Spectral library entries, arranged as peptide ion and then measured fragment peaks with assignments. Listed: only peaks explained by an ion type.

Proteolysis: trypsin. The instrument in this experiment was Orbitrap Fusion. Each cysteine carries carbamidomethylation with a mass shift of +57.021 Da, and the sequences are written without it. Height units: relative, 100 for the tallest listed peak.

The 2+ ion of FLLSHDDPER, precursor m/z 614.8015
m/z: 120.081 int: 34.5 label: imm(F)
m/z: 175.119 int: 21.6 label: y1
m/z: 197.103 int: 1.6 label: int(SH-CO)
m/z: 201.123 int: 1.7 label: int(LS)
m/z: 225.098 int: 9.1 label: int(SH)
m/z: 227.102 int: 1.9 label: int(PE)
m/z: 233.164 int: 46.8 label: a2
m/z: 253.092 int: 3.4 label: int(HD)
m/z: 261.159 int: 23.6 label: b2
m/z: 338.181 int: 1.8 label: int(LSH)
m/z: 340.124 int: 2.6 label: int(SHD)
m/z: 368.119 int: 9.4 label: int(HDD)
m/z: 383.203 int: 3.5 label: y3-H2O
m/z: 384.187 int: 6.2 label: y3-NH3
m/z: 384.667 int: 19.3 label: y6 2+
m/z: 401.214 int: 100.0 label: y3
m/z: 419.178 int: 2.9 label: y7-H2O 2+
m/z: 428.182 int: 14.0 label: y7 2+
m/z: 453.209 int: 1.8 label: int(LSHD)
m/z: 455.151 int: 10.6 label: int(SHDD)
m/z: 484.724 int: 5.0 label: y8 2+
m/z: 516.240 int: 13.6 label: y4
m/z: 541.267 int: 1.7 label: y9 2+
m/z: 631.268 int: 17.3 label: y5
m/z: 768.325 int: 14.8 label: y6
m/z: 828.385 int: 3.0 label: b7
m/z: 837.347 int: 2.2 label: y7-H2O
m/z: 855.358 int: 33.8 label: y7
m/z: 950.431 int: 1.8 label: y8-H2O
m/z: 968.441 int: 23.9 label: y8
m/z: 1081.523 int: 1.8 label: y9
P(correct): 99%

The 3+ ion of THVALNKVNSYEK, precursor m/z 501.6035
m/z: 129.102 int: 43.9 label: y1-H2O
m/z: 130.086 int: 22.7 label: y1-NH3
m/z: 136.076 int: 16.6 label: imm(Y)
m/z: 143.118 int: 7.3 label: int(VA-CO)
m/z: 147.113 int: 33.3 label: y1
m/z: 171.113 int: 10.1 label: int(VA)
m/z: 209.140 int: 7.7 label: int(HV-CO)
m/z: 211.119 int: 10.2 label: a2
m/z: 221.103 int: 7.7 label: b2-H2O
m/z: 237.135 int: 6.5 label: int(HV)
m/z: 239.114 int: 100.0 label: b2
m/z: 243.144 int: 5.6 label: int(NK)
m/z: 258.144 int: 14.0 label: y2-H2O
m/z: 276.156 int: 12.5 label: y2
m/z: 338.182 int: 37.4 label: b3
m/z: 365.146 int: 5.0 label: int(NSY)
m/z: 374.211 int: 4.9 label: b7-NH3 2+
m/z: 409.220 int: 23.4 label: b4
m/z: 434.233 int: 7.7 label: y7 2+
m/z: 439.220 int: 10.2 label: y3
m/z: 467.921 int: 15.5 label: y12 3+
m/z: 491.254 int: 9.4 label: y8 2+
m/z: 522.304 int: 14.1 label: b5
m/z: 526.251 int: 12.6 label: y4
m/z: 547.799 int: 9.2 label: y9 2+
m/z: 583.315 int: 20.0 label: y10 2+
m/z: 623.270 int: 7.8 label: y5-NH3
m/z: 624.338 int: 8.1 label: y11-NH3 2+
m/z: 632.848 int: 16.0 label: y11 2+
m/z: 636.349 int: 8.6 label: b6
m/z: 640.294 int: 43.4 label: y5
m/z: 739.363 int: 37.8 label: y6
m/z: 867.462 int: 11.4 label: y7
m/z: 981.500 int: 11.9 label: y8
m/z: 1094.589 int: 6.5 label: y9
P(correct): 99%

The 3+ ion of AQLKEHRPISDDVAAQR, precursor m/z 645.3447
m/z: 175.119 int: 48.9 label: y1
m/z: 183.077 int: 26.9 label: b2-NH3
m/z: 200.103 int: 84.7 label: b2
m/z: 242.186 int: 9.3 label: int(LK)
m/z: 313.187 int: 10.9 label: b3
m/z: 445.251 int: 12.6 label: y4
m/z: 537.317 int: 9.2 label: b9 2+
m/z: 537.815 int: 11.9 label: b9 2+ isotope
m/z: 541.281 int: 12.5 label: y14 3+
m/z: 544.320 int: 28.3 label: y5
m/z: 578.978 int: 35.5 label: y15 3+
m/z: 605.321 int: 52.1 label: y11-H2O 2+
m/z: 614.321 int: 29.5 label: y11 2+
m/z: 621.664 int: 8.4 label: y16 3+
m/z: 659.347 int: 17.7 label: y6
m/z: 682.855 int: 82.9 label: y12 2+
m/z: 738.371 int: 8.8 label: y13-H2O 2+
m/z: 738.870 int: 9.1 label: y13-H2O 2+ isotope
m/z: 747.376 int: 75.5 label: y13 2+
m/z: 802.915 int: 9.0 label: y14-NH3 2+
m/z: 811.425 int: 94.7 label: y14 2+
m/z: 861.406 int: 18.4 label: y8
m/z: 867.966 int: 100.0 label: y15 2+
m/z: 1071.538 int: 27.4 label: y10
P(correct): 99%

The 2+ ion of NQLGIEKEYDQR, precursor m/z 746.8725
m/z: 175.119 int: 16.5 label: y1
m/z: 226.082 int: 21.1 label: b2-NH3
m/z: 243.108 int: 69.9 label: b2
m/z: 286.150 int: 4.6 label: y2-NH3
m/z: 303.177 int: 100.0 label: y2
m/z: 356.192 int: 9.4 label: b3
m/z: 396.188 int: 5.6 label: b4-NH3
m/z: 413.212 int: 8.7 label: b4
m/z: 581.268 int: 7.3 label: y4
m/z: 710.311 int: 23.2 label: y5
m/z: 838.405 int: 32.3 label: y6
m/z: 967.445 int: 38.7 label: y7
m/z: 1080.526 int: 6.3 label: y8
m/z: 1137.553 int: 70.9 label: y9
m/z: 1250.638 int: 21.5 label: y10
P(correct): 99%

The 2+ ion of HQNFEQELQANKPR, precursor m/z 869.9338
m/z: 175.118 int: 15.4 label: y1
m/z: 248.114 int: 25.0 label: b2-H2O
m/z: 249.098 int: 50.2 label: b2-NH3
m/z: 266.124 int: 100.0 label: b2
m/z: 272.172 int: 45.5 label: y2
m/z: 362.158 int: 41.8 label: b3-H2O
m/z: 380.168 int: 15.2 label: b3
m/z: 499.241 int: 15.8 label: a4
m/z: 514.311 int: 33.8 label: y4
m/z: 527.234 int: 16.9 label: b4
m/z: 585.343 int: 28.8 label: y5
m/z: 713.409 int: 19.5 label: y6
m/z: 792.898 int: 29.1 label: y13-NH3 2+
m/z: 801.407 int: 20.6 label: y13 2+
m/z: 826.487 int: 23.0 label: y7
m/z: 861.420 int: 34.8 label: p-NH3 2+
m/z: 955.529 int: 23.6 label: y8
m/z: 1083.590 int: 58.7 label: y9
m/z: 1212.637 int: 20.3 label: y10
m/z: 1359.701 int: 43.7 label: y11
m/z: 1473.740 int: 98.1 label: y12
P(correct): 99%